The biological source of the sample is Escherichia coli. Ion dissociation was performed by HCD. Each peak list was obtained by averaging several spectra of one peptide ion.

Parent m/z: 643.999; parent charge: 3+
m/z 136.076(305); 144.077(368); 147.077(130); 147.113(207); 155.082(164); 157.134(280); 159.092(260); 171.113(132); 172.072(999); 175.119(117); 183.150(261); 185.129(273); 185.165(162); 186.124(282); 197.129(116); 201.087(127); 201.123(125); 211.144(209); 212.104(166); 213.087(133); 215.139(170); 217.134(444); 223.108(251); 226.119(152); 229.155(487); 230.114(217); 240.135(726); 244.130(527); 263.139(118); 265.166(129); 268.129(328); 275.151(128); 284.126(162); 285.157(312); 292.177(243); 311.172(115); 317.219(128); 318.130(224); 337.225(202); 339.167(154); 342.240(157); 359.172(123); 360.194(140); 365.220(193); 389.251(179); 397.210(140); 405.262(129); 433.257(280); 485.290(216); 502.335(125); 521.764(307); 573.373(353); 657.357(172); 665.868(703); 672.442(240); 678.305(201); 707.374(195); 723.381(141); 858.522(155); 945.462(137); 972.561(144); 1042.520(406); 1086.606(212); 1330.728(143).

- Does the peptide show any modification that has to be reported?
  Yes. Modification(s): carbamylation on the N-terminus.

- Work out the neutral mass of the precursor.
  First m/z − 1.00728, then × 3: 1928.975 Da.

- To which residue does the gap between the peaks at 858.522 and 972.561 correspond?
  Here the gap is 114.039, a match for asparagine (N) with its residue mass of 114.043.

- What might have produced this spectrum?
  (carb)-QLAEDPFNNWVALNKK (firm)

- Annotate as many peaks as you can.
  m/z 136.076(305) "unassigned"; 144.077(368) "a1"; 147.077(130) "unassigned"; 147.113(207) "y1"; 155.082(164) "unassigned"; 157.134(280) "unassigned"; 159.092(260) "imm. W"; 171.113(132) "unassigned"; 172.072(999) "b1"; 175.119(117) "unassigned"; 183.150(261) "unassigned"; 185.129(273) "unassigned"; 185.165(162) "unassigned"; 186.124(282) "unassigned"; 197.129(116) "unassigned"; 201.087(127) "unassigned"; 201.123(125) "unassigned"; 211.144(209) "unassigned"; 212.104(166) "unassigned"; 213.087(133) "unassigned"; 215.139(170) "unassigned"; 217.134(444) "unassigned"; 223.108(251) "unassigned"; 226.119(152) "unassigned"; 229.155(487) "unassigned"; 230.114(217) "unassigned"; 240.135(726) "unassigned"; 244.130(527) "unassigned"; 263.139(118) "unassigned"; 265.166(129) "unassigned"; 268.129(328) "b2-NH3"; 275.151(128) "unassigned"; 284.126(162) "unassigned"; 285.157(312) "b2"; 292.177(243) "unassigned"; 311.172(115) "unassigned"; 317.219(128) "unassigned"; 318.130(224) "unassigned"; 337.225(202) "unassigned"; 339.167(154) "b3-NH3"; 342.240(157) "unassigned"; 359.172(123) "int(PFN)"; 360.194(140) "unassigned"; 365.220(193) "unassigned"; 389.251(179) "y3"; 397.210(140) "unassigned"; 405.262(129) "unassigned"; 433.257(280) "unassigned"; 485.290(216) "unassigned"; 502.335(125) "y4"; 521.764(307) "unassigned"; 573.373(353) "y5"; 657.357(172) "y11-NH3^2"; 665.868(703) "y11^2"; 672.442(240) "y6"; 678.305(201) "unassigned"; 707.374(195) "unassigned"; 723.381(141) "y12^2"; 858.522(155) "y7"; 945.462(137) "unassigned"; 972.561(144) "y8"; 1042.520(406) "unassigned"; 1086.606(212) "y9"; 1330.728(143) "y11".